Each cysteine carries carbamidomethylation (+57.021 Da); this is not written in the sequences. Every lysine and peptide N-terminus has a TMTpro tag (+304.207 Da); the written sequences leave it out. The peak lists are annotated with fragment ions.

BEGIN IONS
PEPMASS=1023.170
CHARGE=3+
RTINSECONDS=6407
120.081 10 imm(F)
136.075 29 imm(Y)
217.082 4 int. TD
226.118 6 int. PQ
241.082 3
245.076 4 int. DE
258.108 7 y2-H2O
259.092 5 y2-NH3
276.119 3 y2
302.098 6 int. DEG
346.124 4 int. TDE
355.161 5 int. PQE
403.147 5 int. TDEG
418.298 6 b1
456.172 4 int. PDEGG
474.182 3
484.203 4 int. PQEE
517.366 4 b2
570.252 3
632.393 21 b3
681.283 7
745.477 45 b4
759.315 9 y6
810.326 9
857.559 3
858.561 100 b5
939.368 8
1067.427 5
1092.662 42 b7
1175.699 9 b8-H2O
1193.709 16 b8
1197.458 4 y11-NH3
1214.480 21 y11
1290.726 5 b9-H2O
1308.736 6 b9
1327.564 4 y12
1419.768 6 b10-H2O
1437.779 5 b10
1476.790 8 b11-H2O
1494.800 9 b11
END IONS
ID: IVDILYATDEGFVIPDEGGPQEEQE (99%)
Modifications: only the fixed ones
Chemical formula: C130[13C]7H208N28[15N]2O49
Calculated monoisotopic mass: 3066.4882 Da
Explained intensity: 91%
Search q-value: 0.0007
Source protein: Microtubule-associated protein RP/EB family member 1 (Mapre1, Q66HR2)
Position in protein: 242-266
Termini: one end was not made by the enzyme
Residues whose order the peaks leave open: Y6-A7, F12-V13, P15-G19, P20-E23, Q24-E25

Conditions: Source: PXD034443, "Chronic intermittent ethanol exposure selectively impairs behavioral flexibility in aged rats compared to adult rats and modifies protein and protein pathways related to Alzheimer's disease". Source species: Rattus norvegicus. Conditions of this sample: material: hippocampus; time: young adult (8 weeks old at start); tmt mix: ethanol gavage and water gavage rats; fraction: 18. Digest: trypsin. Which instrument? Q Exactive HF.